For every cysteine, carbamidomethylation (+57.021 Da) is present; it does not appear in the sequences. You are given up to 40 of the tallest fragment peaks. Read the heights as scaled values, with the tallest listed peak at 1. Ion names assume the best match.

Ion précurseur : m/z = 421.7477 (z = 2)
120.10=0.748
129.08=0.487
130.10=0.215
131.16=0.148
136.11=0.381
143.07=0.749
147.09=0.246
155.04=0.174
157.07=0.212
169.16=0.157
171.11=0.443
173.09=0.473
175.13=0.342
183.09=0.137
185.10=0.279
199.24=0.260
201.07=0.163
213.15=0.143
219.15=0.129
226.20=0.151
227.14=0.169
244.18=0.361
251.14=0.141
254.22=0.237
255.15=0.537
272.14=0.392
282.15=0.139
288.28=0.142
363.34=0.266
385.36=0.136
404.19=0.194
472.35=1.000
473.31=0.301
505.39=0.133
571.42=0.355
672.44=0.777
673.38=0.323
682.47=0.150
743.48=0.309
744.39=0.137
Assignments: 175.13 = y1; 571.42 = y4; 185.10 = b2; 385.36 = b4; 244.18 = a3; 157.07 = y1-H2O or a2; 254.22 = b3-H2O or y2-H2O; 272.14 = y2 or b3
Potential peptides:
1) ALSLWPR [95%]
Elemental formula: C40H63N11O9
Monoisotopic mass: 841.4810 Da
Error: -0.2 ppm
Bonds covered: 4 of 6
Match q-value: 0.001
Organism: Homo sapiens
Observed mass: 841.481 Da
Stretches of unproven order: A1-L2, W5-P6

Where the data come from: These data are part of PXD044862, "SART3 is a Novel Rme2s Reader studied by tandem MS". Species: Homo sapiens. The sample: strain: HEK293T; material: cells; extract: GFP-Trap immunoprecipitation. Enzyme used for proteolysis: trypsin. Note that the data were acquired on Orbitrap Fusion with HCD fragmentation. Fragment masses are of low resolution, good to about 0.5 m/z.